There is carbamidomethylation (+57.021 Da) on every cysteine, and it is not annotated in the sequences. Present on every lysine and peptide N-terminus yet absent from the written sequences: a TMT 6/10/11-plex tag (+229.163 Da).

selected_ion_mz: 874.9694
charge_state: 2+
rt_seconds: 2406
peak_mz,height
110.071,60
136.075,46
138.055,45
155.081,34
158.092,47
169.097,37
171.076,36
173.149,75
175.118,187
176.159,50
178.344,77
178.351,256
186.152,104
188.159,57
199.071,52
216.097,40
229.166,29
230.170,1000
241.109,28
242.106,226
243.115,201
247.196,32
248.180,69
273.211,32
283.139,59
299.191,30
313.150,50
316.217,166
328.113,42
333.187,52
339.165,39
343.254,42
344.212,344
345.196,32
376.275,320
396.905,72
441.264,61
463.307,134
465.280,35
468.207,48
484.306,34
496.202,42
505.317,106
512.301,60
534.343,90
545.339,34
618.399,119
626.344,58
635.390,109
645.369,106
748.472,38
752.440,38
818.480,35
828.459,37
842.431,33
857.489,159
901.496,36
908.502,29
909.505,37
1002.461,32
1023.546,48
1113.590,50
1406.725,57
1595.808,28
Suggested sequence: NPANTNCLTASK (confidence 0.99)
Modifications: only the fixed ones | Formula: C67[13C]8H127N19[15N]2O24S | Precursor mass error: -2.9 ppm | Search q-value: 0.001 | Measured neutral mass: 1747.924 Da | Cleavage: one end was not made by the enzyme
Assignments: 230.170 intact tag; 283.139 internal PAN; 316.217 a1; 344.212 b1; 376.275 y1; 441.264 b2; 463.307 y2; 484.306 a3; 512.301 b3; 534.343 y3; 626.344 b4; 635.390 y4; 748.472 y5; 908.502 y6

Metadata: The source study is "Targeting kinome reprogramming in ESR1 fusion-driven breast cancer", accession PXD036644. Species in the dataset: Homo sapiens and Mus musculus. Recorded for this sample: material: patient-derived xenograft tumor; clinical group: ER-positive breast cancer; fraction: 04. The protease here was trypsin. Data were collected with HCD fragmentation on LTQ Orbitrap.